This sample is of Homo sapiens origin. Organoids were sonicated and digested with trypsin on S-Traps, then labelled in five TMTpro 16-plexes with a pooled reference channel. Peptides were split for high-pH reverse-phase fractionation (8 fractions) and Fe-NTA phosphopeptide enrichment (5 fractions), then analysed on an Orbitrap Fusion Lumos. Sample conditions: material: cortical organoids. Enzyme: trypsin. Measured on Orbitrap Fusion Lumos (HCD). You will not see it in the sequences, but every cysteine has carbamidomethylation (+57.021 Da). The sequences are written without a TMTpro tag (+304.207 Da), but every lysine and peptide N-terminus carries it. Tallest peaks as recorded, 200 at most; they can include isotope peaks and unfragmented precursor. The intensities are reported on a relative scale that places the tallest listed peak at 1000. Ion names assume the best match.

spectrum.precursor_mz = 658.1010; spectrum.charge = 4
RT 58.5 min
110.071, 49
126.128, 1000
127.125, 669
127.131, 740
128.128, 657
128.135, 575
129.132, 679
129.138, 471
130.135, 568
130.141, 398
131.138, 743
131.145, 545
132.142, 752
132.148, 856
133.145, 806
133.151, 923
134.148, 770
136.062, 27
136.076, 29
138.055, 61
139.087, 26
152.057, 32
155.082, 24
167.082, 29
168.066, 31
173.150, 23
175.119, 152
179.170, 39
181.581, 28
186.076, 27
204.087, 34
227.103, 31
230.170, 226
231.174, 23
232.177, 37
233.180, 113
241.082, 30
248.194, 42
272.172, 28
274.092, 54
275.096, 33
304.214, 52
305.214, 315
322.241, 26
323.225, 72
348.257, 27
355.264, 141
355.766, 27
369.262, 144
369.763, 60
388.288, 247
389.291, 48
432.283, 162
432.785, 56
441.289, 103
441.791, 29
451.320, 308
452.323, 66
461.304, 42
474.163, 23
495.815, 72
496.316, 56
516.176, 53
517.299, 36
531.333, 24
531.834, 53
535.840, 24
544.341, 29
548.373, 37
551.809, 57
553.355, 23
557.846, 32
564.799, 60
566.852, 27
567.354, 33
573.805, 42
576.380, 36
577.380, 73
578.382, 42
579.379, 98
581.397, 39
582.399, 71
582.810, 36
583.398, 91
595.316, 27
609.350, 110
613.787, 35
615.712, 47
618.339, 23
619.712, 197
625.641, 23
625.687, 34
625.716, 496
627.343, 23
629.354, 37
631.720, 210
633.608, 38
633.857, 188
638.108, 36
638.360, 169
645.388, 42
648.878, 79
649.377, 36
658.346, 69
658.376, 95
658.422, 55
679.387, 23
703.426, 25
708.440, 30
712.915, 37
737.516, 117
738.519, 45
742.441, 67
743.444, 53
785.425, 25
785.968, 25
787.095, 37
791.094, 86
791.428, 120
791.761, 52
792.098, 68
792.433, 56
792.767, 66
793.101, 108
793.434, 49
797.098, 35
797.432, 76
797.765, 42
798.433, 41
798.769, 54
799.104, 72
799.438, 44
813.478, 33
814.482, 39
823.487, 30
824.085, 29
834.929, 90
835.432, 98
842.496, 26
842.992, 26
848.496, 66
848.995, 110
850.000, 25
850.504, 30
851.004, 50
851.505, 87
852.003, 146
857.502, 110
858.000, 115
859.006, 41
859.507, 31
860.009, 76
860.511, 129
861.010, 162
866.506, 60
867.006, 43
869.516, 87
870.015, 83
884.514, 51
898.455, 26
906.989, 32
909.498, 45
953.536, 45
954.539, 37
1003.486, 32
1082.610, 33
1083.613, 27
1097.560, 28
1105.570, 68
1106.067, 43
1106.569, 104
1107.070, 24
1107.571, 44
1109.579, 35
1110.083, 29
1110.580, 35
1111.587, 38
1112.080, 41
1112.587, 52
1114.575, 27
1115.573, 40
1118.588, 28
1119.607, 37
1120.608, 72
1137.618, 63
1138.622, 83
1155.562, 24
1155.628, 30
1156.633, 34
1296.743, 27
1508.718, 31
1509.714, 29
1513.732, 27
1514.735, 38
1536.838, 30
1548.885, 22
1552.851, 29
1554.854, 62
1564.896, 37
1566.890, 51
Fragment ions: 126.128: tag reporter; 127.125: tag reporter; 127.131: tag reporter; 128.128: tag reporter; 128.135: tag reporter; 129.132: tag reporter; 129.138: tag reporter; 130.135: tag reporter; 130.141: tag reporter; 131.138: tag reporter; 131.145: tag reporter; 132.142: tag reporter; 132.148: tag reporter; 133.145: tag reporter; 133.151: tag reporter; 134.148: tag reporter; 175.119: y1; 304.214: y2(2+); 305.214: cleaved tag; 369.262: b1(2+); 369.763: b1(2+) isotope; 432.283: b3-H3PO4(2+); 432.785: b3-H3PO4(2+) isotope; 618.339: b6-H3PO4(2+); 633.608: p-H3PO4(4+); 648.878: y9(2+); 649.377: y9(2+) isotope; 737.516: b1; 738.519: b1 isotope; 834.929: y12(2+); 835.432: y12(2+) isotope; 1082.610: y7; 1083.613: y7 isotope; 1296.743: y9
Matches:
* KGS[+79.9663]PCDTLASSTEKR (confidence 90%)
Modifications: phosphorylation on S3 | Mass error: -0.6 ppm | Explained intensity: 56% | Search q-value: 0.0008 | Species: Homo sapiens